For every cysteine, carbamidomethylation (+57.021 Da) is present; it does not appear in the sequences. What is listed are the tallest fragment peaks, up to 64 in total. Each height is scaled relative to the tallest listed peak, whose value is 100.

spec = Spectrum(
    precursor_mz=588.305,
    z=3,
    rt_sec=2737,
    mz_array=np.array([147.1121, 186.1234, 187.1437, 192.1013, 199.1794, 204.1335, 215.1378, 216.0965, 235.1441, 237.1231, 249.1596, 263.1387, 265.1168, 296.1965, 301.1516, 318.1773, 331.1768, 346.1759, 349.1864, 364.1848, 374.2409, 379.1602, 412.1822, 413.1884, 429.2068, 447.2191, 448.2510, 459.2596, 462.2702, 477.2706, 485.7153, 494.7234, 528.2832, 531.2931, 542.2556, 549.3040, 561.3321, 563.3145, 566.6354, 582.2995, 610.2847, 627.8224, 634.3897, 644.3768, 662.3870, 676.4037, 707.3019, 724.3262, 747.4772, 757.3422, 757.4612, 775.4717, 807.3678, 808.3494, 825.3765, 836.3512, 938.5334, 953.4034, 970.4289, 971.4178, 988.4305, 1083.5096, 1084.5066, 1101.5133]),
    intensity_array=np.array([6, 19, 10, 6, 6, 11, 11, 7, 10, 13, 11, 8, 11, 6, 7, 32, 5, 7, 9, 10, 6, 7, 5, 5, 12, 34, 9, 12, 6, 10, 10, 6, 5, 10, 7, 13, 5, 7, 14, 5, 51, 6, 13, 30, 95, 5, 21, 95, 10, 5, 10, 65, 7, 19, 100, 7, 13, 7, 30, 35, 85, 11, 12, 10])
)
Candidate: GKYVTLIYTNYENGK
Confidence: 0.99
PTMs: none | Elemental formula: C81H123N19O25 | Calculated mass: 1761.8938 Da | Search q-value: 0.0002 | Protein match: Glutathione S-transferase P 1 (Gstp1, P19157) | Protein positions: 102-116 | Neutral mass: 1761.893 Da
Peaks accounted for: 825.38 [y(7)] | 662.39 [b(6)] | 724.33 [y(6)] | 988.43 [y(8)] | 775.47 [b(7)] | 610.28 [y(5)] | 971.42 [y(8)-NH3] | 447.22 [y(4)] | 318.18 [y(3)] | 970.43 [y(8)-H2O] | 644.38 [b(6)-H2O] | 707.30 [y(6)-NH3] | 186.12 [b(2)] | 808.35 [y(7)-NH3] | 549.30 [b(5)] | 938.53 [b(8)] | 634.39 [a(6)] | 237.12 [internal-YT-CO] | 429.21 [y(4)-H2O] | 1084.51 [y(9)-NH3] | 1083.51 [y(9)-H2O] | 265.12 [internal-YT] | 215.14 [internal-TL] | 204.13 [y(2)] | 187.14 [internal-TL-CO] | 235.14 [internal-YV-CO] | 531.29 [b(5)-H2O] | 757.46 [b(7)-H2O] | 485.72 [y(8)-H2O++] | 364.18 [internal-YVT] | 477.27 [internal-YVTL] | 747.48 [a(7)] | 1101.51 [y(9)] | 448.25 [b(4)] | 349.19 [b(3)] | 263.14 [internal-YV] | 346.18 [internal-YVT-H2O] | 542.26 [y(9)-H2O++] | 301.15 [y(3)-NH3] | 379.16 [internal-YTN] | 807.37 [y(7)-H2O] | 216.10 [internal-TN] | 494.72 [y(8)++] | 147.11 [y(1)] | 413.19 [y(7)++] | 331.18 [b(3)-H2O] | 582.30 [precursor-H2O+++]

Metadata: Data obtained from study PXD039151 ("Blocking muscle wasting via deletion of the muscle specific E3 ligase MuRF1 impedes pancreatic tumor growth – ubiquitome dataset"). Sample source (organism): Mus musculus. The sample: material: tibialis anterior muscle (pooled); extract: diGly (K-ε-GG) ubiquitin remnant peptide enrichment. The digest was prepared with trypsin. Spectra from Orbitrap Fusion Lumos, fragmentation method HCD.